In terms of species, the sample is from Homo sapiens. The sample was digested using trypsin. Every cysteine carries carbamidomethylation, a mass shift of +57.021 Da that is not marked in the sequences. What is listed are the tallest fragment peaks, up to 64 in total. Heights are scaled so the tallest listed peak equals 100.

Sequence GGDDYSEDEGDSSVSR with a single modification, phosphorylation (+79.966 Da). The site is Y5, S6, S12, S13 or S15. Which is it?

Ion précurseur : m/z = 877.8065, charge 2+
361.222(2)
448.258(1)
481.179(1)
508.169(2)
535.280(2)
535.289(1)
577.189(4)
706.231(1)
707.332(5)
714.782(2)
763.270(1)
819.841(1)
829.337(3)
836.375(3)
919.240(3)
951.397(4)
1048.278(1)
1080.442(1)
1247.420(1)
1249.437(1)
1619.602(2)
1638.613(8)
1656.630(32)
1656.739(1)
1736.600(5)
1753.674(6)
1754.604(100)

Fits S6, not Y5: b5 at 508.169 and y11 at 1247.420. S6, not S12, is consistent with y7 at 707.332, y8 at 836.375 and y9 at 951.397. Looking at y7 at 707.332, y8 at 836.375 and y9 at 951.397, the match is with S6, not with S13. So it is S6: GGDDYS[+79.9663]EDEGDSSVSR.

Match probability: 99%
Peak assignments: prec (1754.604); y7 (707.332); y9 (951.397); b6-H3PO4 (577.189); y8 (836.375); b8 (919.240); y5 (535.280); b5 (508.169); y3 (361.222); b7-H3PO4 (706.231); b9 (1048.278); y10 (1080.442); y4 (448.258); y11 (1247.420); y13(2+) (763.270)